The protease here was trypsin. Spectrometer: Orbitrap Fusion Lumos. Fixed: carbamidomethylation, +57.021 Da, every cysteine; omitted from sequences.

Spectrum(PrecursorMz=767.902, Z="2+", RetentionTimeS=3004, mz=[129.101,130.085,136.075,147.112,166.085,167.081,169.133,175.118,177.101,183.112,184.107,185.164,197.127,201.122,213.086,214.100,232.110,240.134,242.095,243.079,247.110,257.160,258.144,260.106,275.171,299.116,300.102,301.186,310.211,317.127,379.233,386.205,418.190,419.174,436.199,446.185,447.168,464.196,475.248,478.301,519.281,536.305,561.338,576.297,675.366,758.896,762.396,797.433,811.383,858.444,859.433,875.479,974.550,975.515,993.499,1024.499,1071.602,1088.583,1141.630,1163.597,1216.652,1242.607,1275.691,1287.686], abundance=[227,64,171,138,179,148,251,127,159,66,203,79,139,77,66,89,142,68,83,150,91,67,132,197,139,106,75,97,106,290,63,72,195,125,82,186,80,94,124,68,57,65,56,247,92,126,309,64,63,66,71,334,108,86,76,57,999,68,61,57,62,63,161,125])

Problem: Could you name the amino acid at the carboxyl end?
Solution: That is lysine (K).

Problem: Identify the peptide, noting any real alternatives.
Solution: QMGFPVLSVTAEQK
Posterior probability: 99%
Competing matches: n/a

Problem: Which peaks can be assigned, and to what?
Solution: [(1071.60, "y10"), (875.48, "y8"), (762.40, "y7"), (317.13, "b3"), (169.13, "PV-28 internal"), (576.30, "y5"), (129.10, "y1-18"), (260.11, "b2"), (446.19, "b4-18"), (1275.69, "y12"), (243.08, "b2-17"), (232.11, "a2"), (275.17, "y2"), (197.13, "PV internal"), (147.11, "y1"), (258.14, "y2-17"), (758.90, "precursor-18(2+)"), (475.25, "y4"), (974.55, "y9"), (310.21, "PVL internal"), (299.12, "b3-18"), (464.20, "b4"), (675.37, "y6"), (242.10, "b2-18"), (436.20, "a4"), (447.17, "b4-17"), (201.12, "LS internal"), (300.10, "b3-17"), (386.21, "y3-18"), (257.16, "y2-18"), (183.11, "LS-18 internal"), (536.31, "y10(2+)"), (130.09, "y1-17"), (1242.61, "b12-18")]

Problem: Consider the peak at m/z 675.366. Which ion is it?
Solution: m/z 675.366 = y6; the last 6 residues (VTAEQK), charge 1+.

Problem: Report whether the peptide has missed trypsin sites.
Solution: None.